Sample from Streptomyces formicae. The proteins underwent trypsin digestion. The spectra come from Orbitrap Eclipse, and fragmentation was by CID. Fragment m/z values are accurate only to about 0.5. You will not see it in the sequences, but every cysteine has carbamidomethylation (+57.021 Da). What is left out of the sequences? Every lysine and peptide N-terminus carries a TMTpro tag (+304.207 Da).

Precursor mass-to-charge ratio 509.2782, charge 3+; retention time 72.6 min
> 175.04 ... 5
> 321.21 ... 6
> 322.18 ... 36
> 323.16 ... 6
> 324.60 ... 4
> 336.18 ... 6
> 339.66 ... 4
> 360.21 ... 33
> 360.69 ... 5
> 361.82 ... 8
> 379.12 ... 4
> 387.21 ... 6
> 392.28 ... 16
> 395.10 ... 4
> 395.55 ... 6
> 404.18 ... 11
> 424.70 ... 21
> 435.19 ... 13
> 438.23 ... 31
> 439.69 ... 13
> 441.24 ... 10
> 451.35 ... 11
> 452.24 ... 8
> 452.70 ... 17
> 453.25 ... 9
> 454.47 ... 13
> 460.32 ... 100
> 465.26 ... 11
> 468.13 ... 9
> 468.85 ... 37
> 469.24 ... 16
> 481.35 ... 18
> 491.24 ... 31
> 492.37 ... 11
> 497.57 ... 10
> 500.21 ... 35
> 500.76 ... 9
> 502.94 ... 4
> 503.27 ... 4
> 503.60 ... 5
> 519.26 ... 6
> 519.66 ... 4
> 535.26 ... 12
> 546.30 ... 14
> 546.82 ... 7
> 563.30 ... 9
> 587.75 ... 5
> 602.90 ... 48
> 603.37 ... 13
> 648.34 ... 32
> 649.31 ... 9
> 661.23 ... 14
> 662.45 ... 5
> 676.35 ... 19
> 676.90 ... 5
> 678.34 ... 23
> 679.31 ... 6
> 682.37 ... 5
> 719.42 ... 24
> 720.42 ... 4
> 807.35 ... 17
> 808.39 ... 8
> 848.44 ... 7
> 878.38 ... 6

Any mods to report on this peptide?
No modification to report.

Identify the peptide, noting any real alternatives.
TELAEDQLFR (0.99)

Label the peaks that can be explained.
175.04,y1
322.18,y2
339.66,y5++
360.21,b4++
404.18,y6++
424.70,b5++
435.19,y3
439.69,y7++
535.26,b2
546.30,b7++ or y4-NH3
563.30,y4
602.90,b8++
648.34,b3
649.31,b3 13C
676.35,b9++
678.34,y5
679.31,y5 13C
719.42,b4
720.42,b4 13C
807.35,y6
808.39,y6 13C
848.44,b5
878.38,y7